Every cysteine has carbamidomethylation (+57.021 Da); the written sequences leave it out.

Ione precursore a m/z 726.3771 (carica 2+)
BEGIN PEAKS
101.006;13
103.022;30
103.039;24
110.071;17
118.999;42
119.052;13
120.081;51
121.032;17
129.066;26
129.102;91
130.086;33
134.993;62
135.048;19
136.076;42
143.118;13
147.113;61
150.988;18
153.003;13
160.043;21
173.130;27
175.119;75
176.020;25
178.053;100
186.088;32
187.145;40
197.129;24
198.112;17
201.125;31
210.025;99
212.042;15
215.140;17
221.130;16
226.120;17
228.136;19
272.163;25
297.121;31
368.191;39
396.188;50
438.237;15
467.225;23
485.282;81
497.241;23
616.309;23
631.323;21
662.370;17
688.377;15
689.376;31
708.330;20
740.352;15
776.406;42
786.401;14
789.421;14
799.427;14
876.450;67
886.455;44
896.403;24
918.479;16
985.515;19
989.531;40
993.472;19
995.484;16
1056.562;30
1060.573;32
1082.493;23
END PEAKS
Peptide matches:
1. (pyro)-QANVAVSHAMLATR, firm
Formula: C61H102N20O19S
Error: +3.1 ppm
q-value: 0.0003
Source protein: Mitochondrial inner membrane i-AAA protease supercomplex subunit YME1 (YME1, P32795)
Position in protein: 94-107
Precursor neutral mass: 1450.740 Da
Order not fixed by the main ion series: Q1-N3, A9-T13
Fragment assignments: 110.071 Imm-H, 175.119 y(1), 297.121 b(3), 368.191 a(4), 396.188 b(4), 467.225 b(5), 662.370 y(6), 799.427 y(7), 886.455 y(8), 985.515 y(9), 1056.562 y(10)

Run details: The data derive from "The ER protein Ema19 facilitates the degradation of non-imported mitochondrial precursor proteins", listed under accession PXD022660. Species listed for the study: Chlamydomonas reinhardtii and Saccharomyces cerevisiae. Sample conditions: material: cell lysate; medium: full medium with 2% glucose; extract: GFP-Trap co-immunoprecipitation, on-bead tryptic digest. Cleaved with trypsin. MS/MS acquired on Q Exactive HF. Charge deconvolution was applied to those fragments whose charge was readable.